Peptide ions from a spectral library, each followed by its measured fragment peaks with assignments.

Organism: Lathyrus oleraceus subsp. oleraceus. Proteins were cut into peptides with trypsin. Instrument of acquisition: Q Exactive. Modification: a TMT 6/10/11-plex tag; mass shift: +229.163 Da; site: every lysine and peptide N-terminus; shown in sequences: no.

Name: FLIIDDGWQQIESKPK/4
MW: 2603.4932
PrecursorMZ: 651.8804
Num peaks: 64
110.072 57
120.081 105 imm. F
132.081 97
136.076 58
159.092 754 imm. W
170.060 66
173.150 58
181.097 95
183.112 47
186.153 51
197.129 47
200.139 83
230.170 963 whole tag
239.113 53
240.098 51
243.134 47 int IE
244.107 52 int GW
247.197 41
253.248 999
255.253 798
257.261 480
259.122 130
259.267 325
263.175 102
283.139 74
298.118 42
349.243 91 a1
365.238 41
373.165 60
376.275 294 y1
377.238 338 b1
393.233 150
445.296 63 int SK
462.329 72 a2
463.307 327
473.328 597 y2
490.322 610 b2
492.301 285
508.296 45
575.411 71 a3
589.354 44
603.406 690 b3
606.308 42
610.375 338
635.398 43 y7-H2O^2+
660.391 87
699.426 46 y8-H2O^2+
716.491 171 b4
774.433 268
830.594 69
831.518 177 b5
837.499 42
892.546 55
917.618 241 y4
946.545 256 b6
1003.565 237 b7
1028.649 72 y5-H2O
1046.660 450 y5
1143.641 55
1159.744 329 y6
1270.777 150 y7-NH3
1287.805 200 y7
1398.837 158 y8-NH3
1415.862 71 y8
Reliability: 0.99

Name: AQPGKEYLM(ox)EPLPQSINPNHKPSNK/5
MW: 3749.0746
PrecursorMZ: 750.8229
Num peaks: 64
110.072 88 imm. H
115.087 103
136.076 127 imm. Y
173.147 76
183.149 91
195.076 56
198.124 55 int QP-CO
212.103 44 int NP
226.118 271 int QP
230.170 730 whole tag
253.249 978
255.254 581
257.261 570
259.268 311
273.212 67 a1
277.085 98 int M(ox)E
293.112 47 int EY
295.140 126 int PQS-H2O
301.207 147 b1
313.150 207 int PQS
313.243 43
315.259 61
376.275 73 y1
401.272 55 a2
429.266 344 b2
490.317 61 y2
495.325 47 int HK
540.277 50 int PQSIN
577.351 52 y3
616.355 79
672.898 69
674.403 999 y4
689.911 46
706.419 99 int PNHK
778.935 54
940.596 113 b5
1031.659 304 y5
1041.644 116 a6
1069.640 668 b6
1168.720 192 y6
1204.708 284 a7
1224.700 62
1232.703 946 b7
1282.763 84 y7
1317.793 295 a8
1345.787 825 b8
1361.802 94 y8-H2O
1379.826 843 y8
1428.824 265 b9-CH4SO
1476.836 87 y9-NH3
1492.841 427
1529.874 211
1557.868 815 b10-CH4SO
1593.873 172 a10
1621.864 670 b10
1654.922 233 b11-CH4SO
1693.978 226 y11
1718.921 171 b11
1740.006 101
1768.005 141 b12-CH4SO
1804.005 173 a12
1822.040 52 y12
1832.003 239 b12
1919.091 279 y13
Reliability: 0.99

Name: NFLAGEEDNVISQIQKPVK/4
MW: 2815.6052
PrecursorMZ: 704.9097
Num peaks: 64
120.081 93 imm. F
159.077 48 int GE-CO
176.160 48
185.056 50
187.071 124 int GE
188.160 50
216.098 135 int SQ
230.077 196 int DN
230.170 673 whole tag
241.082 42
253.248 255
255.257 304
257.262 331
259.268 999
311.171 42 int ISQ-H2O
313.244 50
316.218 43 a1
329.146 51 int DNV
329.182 59 int ISQ
341.109 121 int EDN-H2O
344.213 262 b1
359.119 42 int EDN
376.276 359 y1
386.260 60
395.156 45
447.313 45
463.286 185 a2
475.344 72 y2
486.324 73 int QK
491.282 569 b2
572.397 707 y3
576.371 98 a3
599.408 57 int IQK
604.365 669 b3
675.402 593 b4
732.423 351 b5
771.528 54
786.502 45
814.497 91
833.471 178 a6
861.466 435 b6
883.561 44
899.587 53
927.581 66
929.656 289 y4
962.516 43 a7
990.509 216 b7
1040.691 112 y5-NH3
1057.713 325 y5
1067.581 46
1105.538 88 b8
1170.798 257 y6
1219.579 173 b9
1227.761 42
1228.762 109
1281.829 64 y7-NH3
1298.854 115 y7
1318.650 101 b10
1341.848 72
1385.884 679 y8
1498.970 414 y9
1598.039 101 y10
1698.803 42
1769.840 80
Reliability: 0.99

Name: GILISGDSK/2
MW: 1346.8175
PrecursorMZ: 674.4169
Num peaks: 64
110.071 34
115.087 16
120.081 25
173.150 39
175.119 16
175.156 15
186.153 38
188.160 29
199.180 11
226.118 13
230.170 479 whole tag
235.119 12
247.197 14
248.181 16
253.246 999
255.251 858
257.263 560
259.197 31 a1
259.265 355
273.212 14
287.191 227 b1
309.244 13
311.238 11
313.244 16
329.239 12
344.213 14
351.311 24
372.280 233 a2
376.275 108 y1
386.260 12
399.291 17
400.275 365 b2
447.312 19
463.308 312 y2
469.368 12
472.273 11
485.365 78 a3
513.360 332 b3
544.328 15
560.393 13
578.335 16 y3
598.448 48 a4
615.376 14
626.444 136 b4
635.357 76 y4
665.412 15 precursor-H2O^2+
671.381 15
688.454 15
704.375 13 y5-H2O
713.473 45 b5
722.388 193 y5
770.496 21 b6
835.471 106 y6
864.638 12
885.526 136 b7
948.555 65 y7
972.556 16 b8
990.571 20
1118.655 16
1174.692 22
1189.695 14
1190.701 85
1192.707 138
1347.821 314 precursor
Reliability: 0.99

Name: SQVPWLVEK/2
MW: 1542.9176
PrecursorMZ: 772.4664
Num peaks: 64
110.071 18
125.071 29
158.092 17
173.150 60
175.119 69
175.156 21
186.153 55
188.160 39
230.170 600 whole tag
253.249 999
255.252 755
256.144 78 int PW-CO
257.262 504
259.265 289
273.212 34
284.139 244 int PW
289.207 79 a1
299.192 34
300.171 22 int WL
301.207 87
313.244 20
317.176 32
317.202 271 b1
334.228 65
351.311 24
376.275 248 y1
383.208 19 int VPW
386.296 26
397.223 157 int PWL
399.254 24
414.291 36
415.250 17
417.266 216 a2
427.250 127 b2-H2O
432.230 18
444.257 27
445.261 873 b2
468.298 29
487.308 20 y2-H2O
496.292 34 int VPWL
499.227 20
501.241 41
505.318 218 y2
516.334 371 a3
527.376 19
544.329 360 b3
604.387 208 y3
628.423 21
641.380 23 b4
717.471 147 y4
727.494 20
744.390 16
799.464 60 a5
827.461 107 b5
845.485 38
903.548 76 y5
912.551 20 a6
940.547 71 b6
1000.603 421 y6
1039.617 35 b7
1099.675 22 y7
1388.818 18
1389.806 42
1543.925 157 precursor
Reliability: 0.99